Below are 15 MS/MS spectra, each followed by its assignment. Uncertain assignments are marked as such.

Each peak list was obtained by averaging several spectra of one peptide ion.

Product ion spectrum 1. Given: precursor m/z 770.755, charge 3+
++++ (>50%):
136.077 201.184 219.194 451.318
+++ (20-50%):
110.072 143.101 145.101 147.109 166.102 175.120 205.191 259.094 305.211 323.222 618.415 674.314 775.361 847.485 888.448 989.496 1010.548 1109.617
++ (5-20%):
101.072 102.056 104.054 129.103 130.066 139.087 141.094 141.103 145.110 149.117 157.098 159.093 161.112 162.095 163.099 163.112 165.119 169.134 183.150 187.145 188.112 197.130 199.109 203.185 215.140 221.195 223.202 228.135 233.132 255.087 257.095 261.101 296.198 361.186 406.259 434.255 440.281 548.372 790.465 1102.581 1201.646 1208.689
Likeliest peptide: [iTRAQ8plex]-TLVGN[Deamidated]GYVVITITPSEGER (99%)
Protein match: 33 kDa chaperonin (hslO, P0A6Y5)
Identified fragments: 175.120 = y1 | 361.186 = y3 | 674.314 = y6 | 775.361 = y7 | 888.448 = y8 | 989.496 = y9 | 1102.581 = y10 | 1201.646 = y11 | 406.259 = b1 | 618.415 = b3 | 790.465 = b5 | 847.485 = b6 | 1010.548 = b7 | 1109.617 = b8 | 1208.689 = b9 | 102.056 = Imm-E | 136.077 = Imm-Y | 305.211 = cleaved tag

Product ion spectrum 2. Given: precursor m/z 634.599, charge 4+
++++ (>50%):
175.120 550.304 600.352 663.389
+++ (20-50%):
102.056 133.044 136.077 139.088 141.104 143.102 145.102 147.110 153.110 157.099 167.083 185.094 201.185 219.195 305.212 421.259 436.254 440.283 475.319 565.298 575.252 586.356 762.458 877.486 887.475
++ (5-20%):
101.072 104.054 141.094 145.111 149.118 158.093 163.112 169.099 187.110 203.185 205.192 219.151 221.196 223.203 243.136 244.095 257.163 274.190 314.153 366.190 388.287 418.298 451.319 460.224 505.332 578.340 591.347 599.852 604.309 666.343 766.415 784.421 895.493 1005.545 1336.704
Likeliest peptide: [iTRAQ8plex]-METTK[iTRAQ8plex]PSFQDVLEFVR (99%)
Protein match: Pole-localizer protein TmaR (tmaR, P0A8M6)
Identified fragments: 175.120 = y1 | 274.190 = y2 | 421.259 = y3 | 550.304 = y4 | 663.389 = y5 | 762.458 = y6 | 877.486 = y7 | 1005.545 = y8 | 1336.704 = y11 | 436.254 = b1 | 565.298 = b2 | 666.343 = b3 | 600.352 = b5²⁺ | 887.475 = b10²⁺ | 158.093 = y1-NH3 | 257.163 = y2-NH3 | 591.347 = b5-H2O²⁺ | 157.099 = int. PS-CO | 167.083 = int. PS-H2O | 185.094 = int. PS | 243.136 = int. LE | 244.095 = int. QD | 460.224 = int. PSFQ | 575.252 = int. PSFQD | 101.072 = Imm-Q | 102.056 = Imm-E | 104.054 = Imm-M | 305.212 = cleaved tag

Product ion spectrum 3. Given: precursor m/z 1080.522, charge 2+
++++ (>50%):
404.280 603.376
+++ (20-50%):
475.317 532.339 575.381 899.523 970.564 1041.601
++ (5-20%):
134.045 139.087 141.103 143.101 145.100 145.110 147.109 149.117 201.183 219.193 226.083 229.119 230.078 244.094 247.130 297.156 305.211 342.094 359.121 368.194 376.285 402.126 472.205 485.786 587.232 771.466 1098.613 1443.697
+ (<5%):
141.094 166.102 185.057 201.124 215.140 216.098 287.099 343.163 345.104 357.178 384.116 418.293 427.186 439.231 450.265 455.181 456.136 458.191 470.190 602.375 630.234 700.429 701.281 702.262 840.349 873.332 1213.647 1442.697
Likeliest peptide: [iTRAQ8plex]-VAGAPAQAAGN[Deamidated]NDLDNELD (85%) / [iTRAQ8plex]-VAGAPAQAAGNN[Deamidated]DLDNELD (10%)
Protein match: PTS system mannose-specific EIIC component (manY, P69801)
Identified fragments (top candidate): 134.045 = y1 | 247.130 = y2 | 404.280 = b1 | 475.317 = b2 | 532.339 = b3 | 603.376 = b4 | 700.429 = b5 | 771.466 = b6 | 899.523 = b7 | 970.564 = b8 | 1041.601 = b9 | 1098.613 = b10 | 1213.647 = b11 | 229.119 = y2-H2O | 472.205 = y4-H2O | 587.232 = y5-H2O | 376.285 = a1 | 575.381 = a4 | 216.098 = int. NE-CO | 226.083 = int. NE-H2O | 230.078 = int. N[Deamidated]N | 244.094 = int. NE | 287.099 = int. GN[Deamidated]N | 297.156 = int. PAQ | 343.163 = int. NDL | 345.104 = int. N[Deamidated]ND | 357.178 = int. NEL | 359.121 = int. DNE | 368.194 = int. APAQ | 402.126 = int. GN[Deamidated]ND | 439.231 = int. PAQAA | 458.191 = int. N[Deamidated]NDL | 305.211 = cleaved tag

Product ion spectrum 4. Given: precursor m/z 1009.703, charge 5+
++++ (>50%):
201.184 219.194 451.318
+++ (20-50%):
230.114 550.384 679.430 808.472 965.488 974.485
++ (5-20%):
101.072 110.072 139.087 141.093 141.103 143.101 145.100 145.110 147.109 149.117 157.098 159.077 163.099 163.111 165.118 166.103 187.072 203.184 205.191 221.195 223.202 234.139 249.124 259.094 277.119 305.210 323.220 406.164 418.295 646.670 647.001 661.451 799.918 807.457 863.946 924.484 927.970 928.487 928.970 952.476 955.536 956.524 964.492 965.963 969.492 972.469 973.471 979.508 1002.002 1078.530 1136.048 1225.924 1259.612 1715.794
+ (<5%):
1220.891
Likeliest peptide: [iTRAQ8plex]-LM[Oxidation]EIAQQQHAQQQTAGADASANN[Deamidated]AK[iTRAQ8plex]DDDVVDAEFEEVK[iTRAQ8plex] (45%) / [iTRAQ8plex]-LM[Oxidation]EIAQQQHAQQQTAGADASAN[Deamidated]NAK[iTRAQ8plex]DDDVVDAEFEEVK[iTRAQ8plex] (45%)
Protein match: Chaperone protein DnaK (dnaK, P0A6Y8)
Identified fragments (top candidate): 451.318 = y1 | 550.384 = y2 | 679.430 = y3 | 808.472 = y4 | 955.536 = y5 | 418.295 = b1 | 807.457 = b4 | 799.918 = b11²⁺ | 863.946 = b12²⁺ | 927.970 = b13²⁺ | 1225.924 = b29³⁺ | 969.492 = b14-H2O²⁺ | 230.114 = int. TAG | 406.164 = int. EFE | 101.072 = Imm-Q | 110.072 = Imm-H | 305.210 = cleaved tag | 928.487 = b13²⁺ M+1 | 956.524 = y5 M+1

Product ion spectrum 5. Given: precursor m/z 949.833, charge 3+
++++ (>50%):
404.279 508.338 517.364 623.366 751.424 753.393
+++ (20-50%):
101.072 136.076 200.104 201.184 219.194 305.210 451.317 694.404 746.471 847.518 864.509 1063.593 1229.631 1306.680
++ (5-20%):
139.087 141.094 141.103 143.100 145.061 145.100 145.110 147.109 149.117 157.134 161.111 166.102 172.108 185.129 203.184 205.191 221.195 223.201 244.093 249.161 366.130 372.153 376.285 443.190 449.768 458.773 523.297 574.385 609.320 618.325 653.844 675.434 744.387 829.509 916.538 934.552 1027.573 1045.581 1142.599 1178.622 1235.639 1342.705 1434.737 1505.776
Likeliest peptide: [iTRAQ8plex]-VIGTATSEN[Deamidated]GAQAISDYLGAN[Deamidated]GK[iTRAQ8plex] (99%)
Protein match: 3-oxoacyl-[acyl-carrier-protein] reductase FabG (fabG, P0AEK2)
Identified fragments: 451.317 = y1 | 508.338 = y2 | 623.366 = y3 | 694.404 = y4 | 751.424 = y5 | 864.509 = y6 | 1027.573 = y7 | 1142.599 = y8 | 1229.631 = y9 | 1342.705 = y10 | 404.279 = b1 | 517.364 = b2 | 574.385 = b3 | 675.434 = b4 | 746.471 = b5 | 847.518 = b6 | 934.552 = b7 | 1063.593 = b8 | 1178.622 = b9 | 1235.639 = b10 | 1306.680 = b11 | 1434.737 = b12 | 1505.776 = b13 | 829.509 = b6-H2O | 916.538 = b7-H2O | 1045.581 = b8-H2O | 376.285 = a1 | 157.134 = int. AI-CO | 172.108 = int. AQ-CO | 185.129 = int. AI | 200.104 = int. AQ | 244.093 = int. N[Deamidated]GA | 366.130 = int. SDY | 372.153 = int. N[Deamidated]GAQ | 101.072 = Imm-Q | 136.076 = Imm-Y | 305.210 = cleaved tag

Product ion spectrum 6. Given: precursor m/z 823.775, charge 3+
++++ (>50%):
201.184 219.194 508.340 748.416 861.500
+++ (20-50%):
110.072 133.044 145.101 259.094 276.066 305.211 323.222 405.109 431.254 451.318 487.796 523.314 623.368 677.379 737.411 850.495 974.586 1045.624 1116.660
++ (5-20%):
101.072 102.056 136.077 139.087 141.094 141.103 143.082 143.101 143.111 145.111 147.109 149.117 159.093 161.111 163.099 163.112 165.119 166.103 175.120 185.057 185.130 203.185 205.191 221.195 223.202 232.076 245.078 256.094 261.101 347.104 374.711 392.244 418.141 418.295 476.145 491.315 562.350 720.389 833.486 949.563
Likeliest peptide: [iTRAQ8plex]-SVAN[Deamidated]AIIAAC[Carbamidomethyl]DEVLNN[Deamidated]GK[iTRAQ8plex] (99%)
Protein match: Aspartate ammonia-lyase (aspA, P0AC38)
Identified fragments: 451.318 = y1 | 508.340 = y2 | 623.368 = y3 | 737.411 = y4 | 850.495 = y5 | 949.563 = y6 | 392.244 = b1 | 491.315 = b2 | 562.350 = b3 | 677.379 = b4 | 748.416 = b5 | 861.500 = b6 | 974.586 = b7 | 1045.624 = b8 | 1116.660 = b9 | 720.389 = y4-NH3 | 143.082 = int. AA | 185.130 = int. AI | 232.076 = int. AC[Carbamidomethyl] | 245.078 = int. DE | 276.066 = int. C[Carbamidomethyl]D | 347.104 = int. AC[Carbamidomethyl]D | 405.109 = int. C[Carbamidomethyl]DE | 418.141 = int. AAC[Carbamidomethyl]D | 476.145 = int. AC[Carbamidomethyl]DE | 102.056 = Imm-E | 133.044 = Imm-C(cam) | 305.211 = cleaved tag

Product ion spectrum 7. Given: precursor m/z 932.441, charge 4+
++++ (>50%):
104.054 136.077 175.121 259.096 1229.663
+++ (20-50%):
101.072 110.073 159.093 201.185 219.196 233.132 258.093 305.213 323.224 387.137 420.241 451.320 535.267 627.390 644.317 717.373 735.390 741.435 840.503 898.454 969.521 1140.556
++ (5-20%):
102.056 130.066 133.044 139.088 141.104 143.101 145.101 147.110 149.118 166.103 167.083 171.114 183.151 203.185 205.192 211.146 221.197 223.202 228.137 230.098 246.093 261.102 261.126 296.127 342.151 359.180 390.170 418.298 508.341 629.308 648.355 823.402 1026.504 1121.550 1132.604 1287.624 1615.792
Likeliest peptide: [iTRAQ8plex]-N[Deamidated]DLSYAGNFLNMMFSTPC[Carbamidomethyl]EPYEVNPILER (99%)
Protein match: Citrate synthase (gltA, P0ABH7)
Identified fragments: 175.121 = y1 | 627.390 = y5 | 741.435 = y6 | 840.503 = y7 | 1132.604 = y9 | 1229.663 = y10 | 1615.792 = y13 | 420.241 = b1 | 535.267 = b2 | 648.355 = b3 | 735.390 = b4 | 898.454 = b5 | 1026.504 = b7 | 1140.556 = b8 | 1287.624 = b9 | 717.373 = b4-H2O | 183.151 = int. PI-CO | 211.146 = int. PI | 228.137 = int. LN | 230.098 = int. PC[Carbamidomethyl]-CO | 233.132 = int. PY-CO | 246.093 = int. NM | 258.093 = int. PC[Carbamidomethyl] | 261.126 = int. PY | 359.180 = int. LNM | 387.137 = int. PC[Carbamidomethyl]E | 390.170 = int. EPY | 102.056 = Imm-E | 104.054 = Imm-M | 133.044 = Imm-C(cam) | 136.077 = Imm-Y | 305.213 = cleaved tag

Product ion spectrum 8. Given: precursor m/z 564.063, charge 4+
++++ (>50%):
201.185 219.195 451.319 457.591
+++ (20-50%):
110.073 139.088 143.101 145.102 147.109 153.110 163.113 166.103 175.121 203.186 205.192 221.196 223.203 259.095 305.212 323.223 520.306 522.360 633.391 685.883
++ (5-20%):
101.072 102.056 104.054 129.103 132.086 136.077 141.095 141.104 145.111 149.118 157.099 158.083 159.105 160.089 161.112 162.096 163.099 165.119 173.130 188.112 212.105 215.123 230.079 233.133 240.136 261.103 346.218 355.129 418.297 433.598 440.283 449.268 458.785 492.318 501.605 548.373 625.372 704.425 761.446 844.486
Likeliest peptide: [iTRAQ8plex]-SGALAGTVLNDAN[Deamidated]NQAK[iTRAQ8plex] (35%) / [iTRAQ8plex]-SGALAGTVLN[Deamidated]DANNQAK[iTRAQ8plex] (30%) / [iTRAQ8plex]-SGALAGTVLNDANN[Deamidated]QAK[iTRAQ8plex] (25%)
Protein match: D-galactose/methyl-galactoside binding periplasmic protein MglB (mglB, P0AEE5)
Identified fragments (top candidate): 451.319 = y1 | 522.360 = y2 | 449.268 = b2 | 520.306 = b3 | 633.391 = b4 | 704.425 = b5 | 761.446 = b6 | 844.486 = b7-H2O | 101.072 = Imm-Q | 305.212 = cleaved tag

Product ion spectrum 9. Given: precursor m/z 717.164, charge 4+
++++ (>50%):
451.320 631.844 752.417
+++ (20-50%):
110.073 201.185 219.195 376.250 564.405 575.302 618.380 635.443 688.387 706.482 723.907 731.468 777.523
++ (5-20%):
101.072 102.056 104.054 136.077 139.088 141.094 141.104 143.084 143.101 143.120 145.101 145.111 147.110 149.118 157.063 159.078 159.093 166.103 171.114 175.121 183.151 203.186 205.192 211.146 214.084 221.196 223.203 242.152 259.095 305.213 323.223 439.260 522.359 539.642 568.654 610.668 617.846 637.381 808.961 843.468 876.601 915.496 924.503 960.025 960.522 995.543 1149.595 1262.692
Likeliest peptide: [iTRAQ8plex]-RLMEEEGILAGISSGAAVAAALK[iTRAQ8plex] (99%)
Protein match: Cysteine synthase A (cysK, P0ABK5)
Identified fragments: 451.320 = y1 | 564.405 = y2 | 635.443 = y3 | 706.482 = y4 | 777.523 = y5 | 1149.595 = b7 | 575.302 = b7²⁺ | 1262.692 = b8 | 631.844 = b8²⁺ | 688.387 = b9²⁺ | 723.907 = b10²⁺ | 752.417 = b11²⁺ | 808.961 = b12²⁺ | 924.503 = b15²⁺ | 960.025 = b16²⁺ | 995.543 = b17²⁺ | 843.468 = b13-H2O²⁺ | 915.496 = b15-H2O²⁺ | 143.084 = int. AA | 143.120 = int. GI-CO | 171.114 = int. GI | 242.152 = int. LAG | 259.095 = int. EE | 102.056 = Imm-E | 104.054 = Imm-M | 305.213 = cleaved tag | 960.522 = b16²⁺ M+1

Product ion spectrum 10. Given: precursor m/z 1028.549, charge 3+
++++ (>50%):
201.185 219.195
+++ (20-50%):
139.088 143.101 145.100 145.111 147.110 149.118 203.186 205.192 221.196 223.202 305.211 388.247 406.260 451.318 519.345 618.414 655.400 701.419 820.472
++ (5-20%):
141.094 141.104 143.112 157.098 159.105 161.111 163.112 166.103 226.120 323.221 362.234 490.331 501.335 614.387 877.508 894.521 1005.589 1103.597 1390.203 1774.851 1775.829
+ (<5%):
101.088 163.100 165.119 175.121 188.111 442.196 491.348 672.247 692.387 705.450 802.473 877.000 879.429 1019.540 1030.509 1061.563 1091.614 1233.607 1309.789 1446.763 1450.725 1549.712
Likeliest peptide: [iTRAQ8plex]-TIVSDGK[iTRAQ8plex]PQTDN[Deamidated]DTGMISYK[iTRAQ8plex] (99%)
Protein match: Uncharacterized lipoprotein YgdI (ygdI, P65292)
Identified fragments: 451.318 = y1 | 614.387 = y2 | 701.419 = y3 | 1103.597 = y7 | 1549.712 = y11 | 1774.851 = y13 | 1233.607 = y17²⁺ | 406.260 = b1 | 519.345 = b2 | 618.414 = b3 | 705.450 = b4 | 820.472 = b5 | 877.508 = b6 | 1309.789 = b7 | 655.400 = b7²⁺ | 879.429 = y13-NH3²⁺ | 501.335 = b2-H2O | 802.473 = b5-H2O | 1061.563 = b15-NH3²⁺ | 491.348 = a2 | 442.196 = int. PQTD | 672.247 = int. PQTDN[Deamidated]D | 692.387 = int. SDGK[iTRAQ8plex] | 305.211 = cleaved tag | 1775.829 = y13 M+1

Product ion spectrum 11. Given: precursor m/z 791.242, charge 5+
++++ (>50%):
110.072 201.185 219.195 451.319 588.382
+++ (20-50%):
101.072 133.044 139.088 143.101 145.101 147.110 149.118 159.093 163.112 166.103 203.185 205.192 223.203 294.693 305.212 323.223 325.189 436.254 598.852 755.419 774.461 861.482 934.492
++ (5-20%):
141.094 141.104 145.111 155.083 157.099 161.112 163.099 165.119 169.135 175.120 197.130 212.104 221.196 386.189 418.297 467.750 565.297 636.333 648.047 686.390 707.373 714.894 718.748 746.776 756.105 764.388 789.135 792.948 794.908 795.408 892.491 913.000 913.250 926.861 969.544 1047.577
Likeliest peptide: [iTRAQ8plex]-MEAAGK[iTRAQ8plex]PTNK[iTRAQ8plex]PNLVC[Carbamidomethyl]GPVQIC[Carbamidomethyl]WHK[iTRAQ8plex] (99%)
Identified fragments: 451.319 = y1 | 588.382 = y2 | 294.693 = y2²⁺ | 774.461 = y3 | 934.492 = y4 | 467.750 = y4²⁺ | 1047.577 = y5 | 686.390 = y8²⁺ | 714.894 = y9²⁺ | 794.908 = y10²⁺ | 436.254 = b1 | 565.297 = b2 | 636.333 = b3 | 707.373 = b4 | 764.388 = b5 | 598.852 = b6²⁺ | 325.189 = int. PNL | 101.072 = Imm-Q | 110.072 = Imm-H | 133.044 = Imm-C(cam) | 159.093 = Imm-W | 305.212 = cleaved tag | 795.408 = y10²⁺ M+1

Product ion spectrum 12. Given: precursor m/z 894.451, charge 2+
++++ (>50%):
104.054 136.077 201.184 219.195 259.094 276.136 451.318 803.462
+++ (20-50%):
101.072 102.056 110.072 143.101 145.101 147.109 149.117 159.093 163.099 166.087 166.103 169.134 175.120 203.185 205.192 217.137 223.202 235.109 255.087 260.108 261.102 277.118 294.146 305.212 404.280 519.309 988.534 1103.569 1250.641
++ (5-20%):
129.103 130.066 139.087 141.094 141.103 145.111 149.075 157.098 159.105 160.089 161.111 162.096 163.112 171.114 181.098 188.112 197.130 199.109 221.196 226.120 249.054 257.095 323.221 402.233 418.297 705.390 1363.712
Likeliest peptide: [iTRAQ8plex]-VDGGAVANN[Deamidated]FLMQF (95%)
Protein match: Glycerol kinase (glpK, P0A6F3)
Identified fragments: 166.087 = y1 | 294.146 = y2 | 404.280 = b1 | 519.309 = b2 | 803.462 = b6 | 988.534 = b8 | 1103.569 = b9 | 1250.641 = b10 | 1363.712 = b11 | 276.136 = y2-H2O | 277.118 = y2-NH3 | 101.072 = Imm-Q | 104.054 = Imm-M | 305.212 = cleaved tag

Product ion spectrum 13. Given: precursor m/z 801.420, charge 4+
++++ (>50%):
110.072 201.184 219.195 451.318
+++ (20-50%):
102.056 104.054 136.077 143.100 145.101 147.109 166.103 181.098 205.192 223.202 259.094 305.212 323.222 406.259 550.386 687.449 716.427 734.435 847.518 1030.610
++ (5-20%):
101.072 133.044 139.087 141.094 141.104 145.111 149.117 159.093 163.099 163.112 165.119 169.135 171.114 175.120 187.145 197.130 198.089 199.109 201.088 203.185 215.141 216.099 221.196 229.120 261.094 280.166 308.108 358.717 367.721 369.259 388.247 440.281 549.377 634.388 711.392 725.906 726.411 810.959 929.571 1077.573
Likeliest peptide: [iTRAQ8plex]-TINTLN[Deamidated]DTGSMEAVC[Carbamidomethyl]FLTELHVK[iTRAQ8plex] (99%)
Protein match: Cytosol aminopeptidase (pepA, P68767)
Identified fragments: 451.318 = y1 | 550.386 = y2 | 687.449 = y3 | 929.571 = y5 | 1030.610 = y6 | 725.906 = y9²⁺ | 810.959 = y11²⁺ | 406.259 = b1 | 734.435 = b4 | 847.518 = b5 | 1077.573 = b7 | 716.427 = b4-H2O | 102.056 = Imm-E | 104.054 = Imm-M | 110.072 = Imm-H | 133.044 = Imm-C(cam) | 305.212 = cleaved tag | 726.411 = y9²⁺ M+1

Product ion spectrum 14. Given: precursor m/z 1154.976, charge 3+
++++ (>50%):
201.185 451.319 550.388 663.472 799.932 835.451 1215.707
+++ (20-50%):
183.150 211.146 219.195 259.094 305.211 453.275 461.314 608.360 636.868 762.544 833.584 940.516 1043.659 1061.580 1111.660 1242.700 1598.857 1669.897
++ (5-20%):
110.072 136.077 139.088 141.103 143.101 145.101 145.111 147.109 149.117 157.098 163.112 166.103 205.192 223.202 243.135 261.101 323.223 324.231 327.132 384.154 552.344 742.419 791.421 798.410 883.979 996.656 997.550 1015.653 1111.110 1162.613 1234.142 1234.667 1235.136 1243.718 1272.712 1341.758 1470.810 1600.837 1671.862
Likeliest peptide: [iTRAQ8plex]-RPTTLGLGDGPNDAPLLEVMDYAVIVK[iTRAQ8plex] (99%)
Protein match: Mannosyl-3-phosphoglycerate phosphatase (yedP, P76329)
Identified fragments: 451.319 = y1 | 550.388 = y2 | 663.472 = y3 | 762.544 = y4 | 833.584 = y5 | 996.656 = y6 | 1111.660 = y7 | 1242.700 = y8 | 1341.758 = y9 | 1470.810 = y10 | 461.314 = b1 | 1043.659 = b7 | 1215.707 = b9 | 608.360 = b9²⁺ | 1272.712 = b10 | 636.868 = b10²⁺ | 742.419 = b12²⁺ | 1598.857 = b13 | 799.932 = b13²⁺ | 1669.897 = b14 | 835.451 = b14²⁺ | 883.979 = b15²⁺ | 940.516 = b16²⁺ | 1061.580 = b18²⁺ | 1111.110 = b19²⁺ | 1234.142 = b21²⁺ | 791.421 = b13-NH3²⁺ | 1015.653 = a7 | 183.150 = int. PL-CO | 211.146 = int. PL | 243.135 = int. LE | 324.231 = int. PLL | 327.132 = int. PND | 384.154 = int. DGPN | 453.275 = int. PLLE | 552.344 = int. PLLEV | 136.077 = Imm-Y | 305.211 = cleaved tag | 1243.718 = y8 M+1

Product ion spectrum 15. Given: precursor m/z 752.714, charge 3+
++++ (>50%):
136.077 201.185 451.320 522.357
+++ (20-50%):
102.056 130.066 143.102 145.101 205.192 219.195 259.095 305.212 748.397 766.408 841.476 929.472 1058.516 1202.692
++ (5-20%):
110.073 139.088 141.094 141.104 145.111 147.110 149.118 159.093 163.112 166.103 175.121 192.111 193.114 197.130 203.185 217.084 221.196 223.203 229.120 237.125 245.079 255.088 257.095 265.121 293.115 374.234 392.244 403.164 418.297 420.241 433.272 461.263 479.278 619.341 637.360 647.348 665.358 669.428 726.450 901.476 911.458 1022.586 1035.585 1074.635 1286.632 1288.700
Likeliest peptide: [iTRAQ8plex]-SSWTYELDEN[Deamidated]GFAK[iTRAQ8plex] (99%)
Protein match: Formate dehydrogenase-O major subunit (fdoG, P32176)
Identified fragments: 451.320 = y1 | 522.357 = y2 | 669.428 = y3 | 726.450 = y4 | 841.476 = y5 | 392.244 = b1 | 479.278 = b2 | 665.358 = b3 | 766.408 = b4 | 929.472 = b5 | 1058.516 = b6 | 1286.632 = b8 | 461.263 = b2-H2O | 647.348 = b3-H2O | 748.397 = b4-H2O | 911.458 = b5-H2O | 637.360 = a3 | 901.476 = a5 | 217.084 = int. DE-CO | 229.120 = int. LD | 237.125 = int. TY-CO | 245.079 = int. DE | 265.121 = int. TY | 293.115 = int. YE | 102.056 = Imm-E | 136.077 = Imm-Y | 159.093 = Imm-W | 305.212 = cleaved tag

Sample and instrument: The analysed material came from Escherichia coli. MS/MS fragmentation: HCD.